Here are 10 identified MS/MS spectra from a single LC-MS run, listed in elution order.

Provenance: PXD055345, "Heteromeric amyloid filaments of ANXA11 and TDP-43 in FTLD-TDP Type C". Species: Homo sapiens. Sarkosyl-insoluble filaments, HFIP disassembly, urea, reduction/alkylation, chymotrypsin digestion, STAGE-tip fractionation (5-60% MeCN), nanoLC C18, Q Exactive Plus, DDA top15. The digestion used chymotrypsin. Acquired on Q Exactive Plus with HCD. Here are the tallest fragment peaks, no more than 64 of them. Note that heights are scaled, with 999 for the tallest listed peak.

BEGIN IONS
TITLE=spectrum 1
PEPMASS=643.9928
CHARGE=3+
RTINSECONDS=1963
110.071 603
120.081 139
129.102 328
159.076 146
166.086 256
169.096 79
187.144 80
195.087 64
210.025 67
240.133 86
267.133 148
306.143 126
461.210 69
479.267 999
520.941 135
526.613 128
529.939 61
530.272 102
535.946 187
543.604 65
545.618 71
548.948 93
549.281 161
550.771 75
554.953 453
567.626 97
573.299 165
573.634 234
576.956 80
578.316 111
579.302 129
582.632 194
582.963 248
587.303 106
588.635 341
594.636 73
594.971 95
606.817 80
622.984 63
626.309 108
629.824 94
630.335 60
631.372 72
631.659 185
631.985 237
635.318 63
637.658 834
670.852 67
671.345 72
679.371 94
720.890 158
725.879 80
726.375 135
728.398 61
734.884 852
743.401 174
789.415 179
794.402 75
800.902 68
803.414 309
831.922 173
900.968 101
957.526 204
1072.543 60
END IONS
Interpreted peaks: 166.086 y1 +F | 267.133 y2 +T | 461.210 y4 +HG | 579.302 y10++ | 629.824 y11++ +T | 900.968 y15++ | 671.345 b5 | 670.852 b11++ | 734.884 b12++ +Q | 803.414 b13++ +H | 831.922 b14++ +G | 306.143 y3-H2O | 240.133 b2-NH3 | 120.081 b2-H2O++ | 725.879 b12-H2O++ | 726.375 b12-NH3++ | 794.402 b13-H2O++ | 637.658 precursor-H2O+++ | 110.071 imm. H
Plausible peptides:
* QKERETPPRFAQHGTF with an M+1 precursor - strong, 90%

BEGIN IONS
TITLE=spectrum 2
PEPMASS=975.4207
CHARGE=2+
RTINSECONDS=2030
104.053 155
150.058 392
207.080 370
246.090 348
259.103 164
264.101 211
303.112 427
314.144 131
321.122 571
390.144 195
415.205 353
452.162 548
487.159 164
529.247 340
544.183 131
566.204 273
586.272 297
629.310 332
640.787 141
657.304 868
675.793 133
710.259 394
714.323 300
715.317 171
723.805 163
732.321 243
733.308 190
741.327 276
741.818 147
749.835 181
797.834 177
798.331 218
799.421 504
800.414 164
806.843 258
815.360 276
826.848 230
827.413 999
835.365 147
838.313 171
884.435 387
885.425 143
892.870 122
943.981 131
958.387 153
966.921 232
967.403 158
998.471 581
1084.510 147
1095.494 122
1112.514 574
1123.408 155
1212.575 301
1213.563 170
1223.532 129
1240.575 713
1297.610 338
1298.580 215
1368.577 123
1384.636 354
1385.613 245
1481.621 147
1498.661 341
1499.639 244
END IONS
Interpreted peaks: 150.058 y1 +M | 207.080 y2 +G | 264.101 y3 +G | 321.122 y4 +G | 452.162 y5 +M | 566.204 y6 +N | 710.259 y8 +GS | 838.313 y9 +Q | 1123.408 y12 +GNN | 259.103 b3 +GNS | 415.205 b4 +R | 529.247 b6 +GG | 586.272 b7 +G | 657.304 b8 +A | 714.323 b9 +G | 827.413 b10 +L | 884.435 b11 +G | 998.471 b12 +N | 1112.514 b13 +N | 1240.575 b14 +Q | 1297.610 b15 +G | 1384.636 b16 +S | 1498.661 b17 +N | 749.835 b17++ | 815.360 b18++ +M | 246.090 y3-H2O | 303.112 y4-H2O | 1095.494 b13-NH3 | 1223.532 b14-NH3 | 640.787 b15-NH3++ | 1481.621 b17-NH3 | 741.327 b17-NH3++ | 806.843 b18-NH3++ | 835.365 b19-NH3++ | 629.310 a8 | 1212.575 a14 | 390.144 int(GSNM) | 104.053 imm. M
Plausible peptides:
* GNSRGGGAGLGNNQGSNMGGGM - very strong, 99%

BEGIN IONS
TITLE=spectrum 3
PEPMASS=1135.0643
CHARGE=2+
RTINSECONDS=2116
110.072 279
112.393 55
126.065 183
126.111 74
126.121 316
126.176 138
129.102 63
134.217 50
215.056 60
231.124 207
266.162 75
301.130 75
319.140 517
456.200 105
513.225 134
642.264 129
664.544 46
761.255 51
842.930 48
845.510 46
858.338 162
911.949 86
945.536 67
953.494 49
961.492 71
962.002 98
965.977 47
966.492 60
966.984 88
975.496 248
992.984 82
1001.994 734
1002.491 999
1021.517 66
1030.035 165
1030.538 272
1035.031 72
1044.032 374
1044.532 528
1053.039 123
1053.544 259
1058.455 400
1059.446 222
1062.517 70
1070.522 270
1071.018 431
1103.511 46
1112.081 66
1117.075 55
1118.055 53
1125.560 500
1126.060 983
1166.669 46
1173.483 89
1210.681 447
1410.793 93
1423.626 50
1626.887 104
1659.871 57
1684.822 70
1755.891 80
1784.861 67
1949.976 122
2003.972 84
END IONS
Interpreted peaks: 319.140 y2 +HY | 456.200 y3 +H | 513.225 y4 +G | 642.264 y5 +E | 858.338 y7 +SE | 1058.455 y9 +SI | 1173.483 y10 +D | 1423.626 y12 +LH | 1001.994 y17++ | 1070.522 y18++ +H | 266.162 b2 +KH | 845.510 b7 | 1210.681 b10 +LHD | 1410.793 b12 +SI | 1626.887 b14 +SE | 975.496 b17++ +EGH | 1044.032 b18++ +H | 301.130 y2-H2O | 992.984 y17-H2O++ | 966.492 b17-H2O++ | 966.984 b17-NH3++ | 1035.031 b18-H2O++ | 1125.560 precursor-H2O++ | 1126.060 precursor-NH3++ | 110.072 imm. H | 1002.491 y17++ M+1 | 1044.532 b18++ M+1 | 1071.018 y18++ M+1
Plausible peptides:
* KHPNIVRLHDSISEEGHHY with an M+1 precursor - very strong, 99%

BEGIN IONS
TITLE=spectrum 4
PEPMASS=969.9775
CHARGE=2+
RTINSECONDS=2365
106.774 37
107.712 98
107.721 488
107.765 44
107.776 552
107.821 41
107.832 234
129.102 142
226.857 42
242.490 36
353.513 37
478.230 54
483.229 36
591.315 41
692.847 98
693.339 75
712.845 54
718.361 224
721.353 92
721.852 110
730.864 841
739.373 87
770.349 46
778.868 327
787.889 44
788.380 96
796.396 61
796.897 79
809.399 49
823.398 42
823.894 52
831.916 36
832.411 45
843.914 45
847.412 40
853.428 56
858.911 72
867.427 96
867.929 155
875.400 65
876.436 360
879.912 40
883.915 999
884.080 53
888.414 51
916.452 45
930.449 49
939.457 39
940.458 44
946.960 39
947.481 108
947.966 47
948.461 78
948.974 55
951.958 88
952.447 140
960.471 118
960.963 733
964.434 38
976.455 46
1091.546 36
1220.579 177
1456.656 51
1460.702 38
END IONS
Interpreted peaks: 718.361 y6 | 847.412 y7 +E | 976.455 y8 +E | 1460.702 y12 | 730.864 y12++ | 788.380 y13++ +D | 478.230 b4 | 591.315 b5 +L | 1091.546 b9 | 1220.579 b10 +E | 739.373 b12++ +TR | 796.396 b13++ +N | 831.916 b14++ +A | 867.427 b15++ +A | 721.852 y12-H2O++ | 843.914 y14-NH3++ | 787.889 b13-NH3++ | 823.398 b14-NH3++ | 858.911 b15-NH3++ | 960.471 precursor-H2O++ | 960.963 precursor-NH3++ | 796.897 b13++ M+1 | 823.894 b14-NH3++ M+1 | 832.411 b14++ M+1 | 867.929 b15++ M+1
Plausible peptides:
* AYKDLQSREETRNAAW with an M+1 precursor - very strong, 99%

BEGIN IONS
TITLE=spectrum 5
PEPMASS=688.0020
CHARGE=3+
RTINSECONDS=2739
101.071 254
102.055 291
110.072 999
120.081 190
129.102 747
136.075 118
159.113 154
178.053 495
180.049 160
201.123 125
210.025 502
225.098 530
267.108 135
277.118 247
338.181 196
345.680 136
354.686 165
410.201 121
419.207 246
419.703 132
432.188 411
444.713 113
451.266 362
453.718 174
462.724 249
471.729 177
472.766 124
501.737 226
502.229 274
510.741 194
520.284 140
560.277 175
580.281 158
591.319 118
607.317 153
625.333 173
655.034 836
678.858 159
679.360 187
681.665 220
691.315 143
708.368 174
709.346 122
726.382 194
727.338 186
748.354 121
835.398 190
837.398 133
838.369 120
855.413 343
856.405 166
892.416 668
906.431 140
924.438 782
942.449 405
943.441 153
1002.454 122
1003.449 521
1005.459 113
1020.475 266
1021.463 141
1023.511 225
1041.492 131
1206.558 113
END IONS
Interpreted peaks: 432.188 y3 +HEF | 560.277 y4 +K | 748.354 y6 +TS | 835.398 y7 +S | 892.416 y8 +G | 1020.475 y9 +Q | 510.741 y9++ | 1206.558 y11 +SV | 225.098 b2 +HS | 338.181 b3 +I | 451.266 b4 +I | 625.333 b6 +SS | 726.382 b7 +T | 855.413 b8 +E | 942.449 b9 +S | 471.729 b9++ | 277.118 y2-H2O | 1002.454 y9-H2O | 1003.449 y9-NH3 | 501.737 y9-H2O++ | 502.229 y9-NH3++ | 520.284 b5-H2O | 607.317 b6-H2O | 708.368 b7-H2O | 354.686 b7-H2O++ | 837.398 b8-H2O | 419.207 b8-H2O++ | 924.438 b9-H2O | 462.724 b9-H2O++ | 1023.511 b10-H2O | 681.665 precursor-H2O+++ | 201.123 int(SI) | 267.108 int(HE) | 101.071 imm. Q | 102.055 imm. E | 110.072 imm. H | 120.081 imm. F
Plausible peptides:
* HSIISSTESVQGSTSKHEF with an M+1 precursor - very strong, 99%

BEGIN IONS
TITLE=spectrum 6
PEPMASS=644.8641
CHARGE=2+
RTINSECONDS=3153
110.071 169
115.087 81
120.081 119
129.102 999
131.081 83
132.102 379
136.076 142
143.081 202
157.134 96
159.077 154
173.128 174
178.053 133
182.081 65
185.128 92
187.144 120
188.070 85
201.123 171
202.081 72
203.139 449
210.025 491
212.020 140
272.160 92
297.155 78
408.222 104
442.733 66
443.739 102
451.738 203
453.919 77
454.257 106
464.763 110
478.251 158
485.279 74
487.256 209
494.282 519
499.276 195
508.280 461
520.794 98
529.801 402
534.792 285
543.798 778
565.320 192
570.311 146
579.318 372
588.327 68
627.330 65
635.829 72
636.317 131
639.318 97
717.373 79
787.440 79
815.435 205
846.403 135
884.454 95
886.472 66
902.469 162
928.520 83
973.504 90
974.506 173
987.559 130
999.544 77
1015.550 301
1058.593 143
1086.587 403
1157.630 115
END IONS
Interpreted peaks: 132.102 y1 +L | 203.139 y2 +A | 159.077 b2 +AS | 815.435 b8 | 408.222 b8++ | 902.469 b9 +S | 451.738 b9++ | 1015.550 b10 +L | 508.280 b10++ | 1086.587 b11 +A | 543.798 b11++ | 1157.630 b12 +A | 579.318 b12++ | 185.128 y2-H2O | 884.454 b9-H2O | 442.733 b9-H2O++ | 499.276 b10-H2O++ | 534.792 b11-H2O++ | 570.311 b12-H2O++ | 131.081 a2 | 787.440 a8 | 987.559 a10 | 1058.593 a11 | 115.087 int(AA-CO) | 143.081 int(AA) | 173.128 int(SL-CO) | 201.123 int(SL) | 272.160 int(SLA)
Plausible peptides:
* ASKERSGVSLAAL - very strong, 99%

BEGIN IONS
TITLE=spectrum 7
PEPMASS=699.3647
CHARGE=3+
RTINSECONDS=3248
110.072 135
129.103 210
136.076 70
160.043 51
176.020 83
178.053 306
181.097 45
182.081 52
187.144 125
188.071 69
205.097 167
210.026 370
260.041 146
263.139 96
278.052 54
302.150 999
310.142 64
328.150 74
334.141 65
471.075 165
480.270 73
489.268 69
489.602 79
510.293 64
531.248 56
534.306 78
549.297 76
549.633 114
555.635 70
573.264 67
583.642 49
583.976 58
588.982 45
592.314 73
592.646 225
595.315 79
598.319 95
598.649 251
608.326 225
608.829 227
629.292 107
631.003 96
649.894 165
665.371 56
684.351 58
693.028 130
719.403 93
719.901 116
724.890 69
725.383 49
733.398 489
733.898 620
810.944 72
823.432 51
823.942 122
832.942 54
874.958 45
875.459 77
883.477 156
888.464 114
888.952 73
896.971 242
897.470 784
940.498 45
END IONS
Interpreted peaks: 205.097 y1 +W | 302.150 y2 +P | 629.292 y5 +PTE | 531.248 b5 | 608.326 b11++ | 733.398 b13++ +LH | 896.971 b16++ +PTE | 724.890 b13-NH3++ | 823.942 b15-NH3++ | 888.464 b16-NH3++ | 310.142 int(PTE-H2O) | 328.150 int(PTE) | 110.072 imm. H | 608.829 b11++ M+1 | 733.898 b13++ M+1 | 897.470 b16++ M+1
Plausible peptides:
* TARSDRVKSVDLHPTEPW with an M+2 precursor - strong, 90%

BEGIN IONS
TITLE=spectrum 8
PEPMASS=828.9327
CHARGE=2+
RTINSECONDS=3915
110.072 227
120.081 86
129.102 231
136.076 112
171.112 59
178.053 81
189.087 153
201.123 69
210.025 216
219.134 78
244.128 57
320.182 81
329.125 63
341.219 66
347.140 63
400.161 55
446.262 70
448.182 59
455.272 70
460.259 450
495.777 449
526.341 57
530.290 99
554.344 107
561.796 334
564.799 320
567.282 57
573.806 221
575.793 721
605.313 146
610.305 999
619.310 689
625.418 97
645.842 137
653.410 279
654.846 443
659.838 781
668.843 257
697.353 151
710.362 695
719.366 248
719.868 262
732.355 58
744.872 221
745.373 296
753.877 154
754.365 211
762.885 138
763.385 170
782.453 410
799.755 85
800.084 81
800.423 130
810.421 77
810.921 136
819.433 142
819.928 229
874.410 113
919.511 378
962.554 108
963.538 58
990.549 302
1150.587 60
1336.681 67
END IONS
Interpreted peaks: 219.134 y2 +SL | 320.182 y3 +T | 874.410 y8 | 455.272 b4 | 554.344 b5 +V | 653.410 b6 +V | 782.453 b7 +E | 919.511 b8 +H | 460.259 b8++ | 990.549 b9 +A | 495.777 b9++ | 1150.587 b10 +C(+57.02) | 575.793 b10++ | 619.310 b11++ +S | 1336.681 b12 +V | 668.843 b12++ | 719.366 b13++ +T | 762.885 b14++ +S | 201.123 y2-H2O | 567.282 b10-NH3++ | 610.305 b11-H2O++ | 659.838 b12-H2O++ | 710.362 b13-H2O++ | 753.877 b14-H2O++ | 754.365 b14-NH3++ | 625.418 a6 | 962.554 a9 | 819.433 precursor-H2O++ | 171.112 int(GL) | 189.087 int(TS) | 341.219 int(LQV) | 347.140 int(C(+57.02)SV) | 110.072 imm. H | 719.868 b13++ M+1 | 763.385 b14++ M+1 | 819.928 precursor-H2O++ M+1
Plausible peptides:
* RGLQVVEHAC(+57.02)SVTSL with an M+1 precursor - very strong, 99%

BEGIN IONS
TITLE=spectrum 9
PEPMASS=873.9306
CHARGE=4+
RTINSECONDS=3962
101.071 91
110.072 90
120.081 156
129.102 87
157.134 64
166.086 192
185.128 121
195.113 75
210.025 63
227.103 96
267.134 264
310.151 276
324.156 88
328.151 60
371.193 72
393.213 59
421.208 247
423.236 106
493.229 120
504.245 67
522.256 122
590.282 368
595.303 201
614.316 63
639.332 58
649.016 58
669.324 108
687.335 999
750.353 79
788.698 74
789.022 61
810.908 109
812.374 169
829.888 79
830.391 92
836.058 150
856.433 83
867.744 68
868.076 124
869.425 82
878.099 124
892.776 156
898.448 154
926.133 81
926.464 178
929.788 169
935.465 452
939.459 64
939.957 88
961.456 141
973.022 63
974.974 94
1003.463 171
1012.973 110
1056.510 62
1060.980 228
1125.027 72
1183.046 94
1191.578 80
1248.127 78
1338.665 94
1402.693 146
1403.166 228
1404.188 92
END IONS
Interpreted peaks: 166.086 y1 +F | 267.134 y2 +T | 493.229 y4 +PE | 590.282 y5 +P | 687.335 y6 +P | 310.151 b3 +TAH | 423.236 b4 +L | 639.332 b11++ | 810.908 b14++ +TNQ | 939.459 b16++ +QE | 974.974 b17++ +A | 1338.665 b23++ | 892.776 b23+++ | 1402.693 b24++ +Q | 935.465 b24+++ | 669.324 y6-H2O | 1404.188 y24-H2O++ | 195.113 int(PP) | 227.103 int(PE) | 324.156 int(PPE) | 328.151 int(PET) | 421.208 int(PPPE) | 522.256 int(PPPET) | 101.071 imm. Q | 110.072 imm. H | 120.081 imm. F | 939.957 b16++ M+1
Plausible peptides:
* TAHLQDVNRELTNQQEASVERQQQPPPETF with an M+2 precursor - strong, 90%

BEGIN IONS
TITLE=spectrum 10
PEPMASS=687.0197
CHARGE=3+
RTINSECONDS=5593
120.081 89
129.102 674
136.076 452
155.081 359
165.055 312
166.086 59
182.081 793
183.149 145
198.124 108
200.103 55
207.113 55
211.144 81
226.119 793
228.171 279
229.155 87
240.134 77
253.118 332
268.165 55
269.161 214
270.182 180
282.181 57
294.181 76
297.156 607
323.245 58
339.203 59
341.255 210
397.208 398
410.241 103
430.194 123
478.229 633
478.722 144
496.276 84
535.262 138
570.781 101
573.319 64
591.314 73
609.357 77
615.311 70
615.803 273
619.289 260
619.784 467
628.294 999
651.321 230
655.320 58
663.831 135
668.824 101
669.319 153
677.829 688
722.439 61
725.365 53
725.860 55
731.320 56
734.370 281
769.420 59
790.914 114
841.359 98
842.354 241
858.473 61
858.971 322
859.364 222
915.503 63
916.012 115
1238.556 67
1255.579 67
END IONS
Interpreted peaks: 182.081 y1 +Y | 253.118 y2 +A | 478.229 y5 +PGA | 591.314 y6 +L | 731.320 b7 | 430.194 b9++ +GA | 478.722 b10++ +P | 535.262 b11++ +I | 570.781 b12++ +A | 1255.579 b13 +D | 628.294 b13++ | 677.829 b14++ +V | 734.370 b15++ +I | 790.914 b16++ +L | 842.354 b9-NH3 | 1238.556 b13-NH3 | 619.289 b13-H2O++ | 619.784 b13-NH3++ | 668.824 b14-H2O++ | 669.319 b14-NH3++ | 725.365 b15-H2O++ | 725.860 b15-NH3++ | 155.081 int(PG) | 183.149 int(PI-CO) | 200.103 int(GAA) | 211.144 int(PI) | 226.119 int(GAP) | 268.165 int(LPG) | 282.181 int(API) | 297.156 int(PGAA) | 339.203 int(GAPI) | 397.208 int(PIAD) | 496.276 int(PIADV) | 609.357 int(PIADVI) | 136.076 imm. Y
Plausible peptides:
* QGHHGDVGAPIADVILPGAAY with an M+1 precursor - very strong, 99%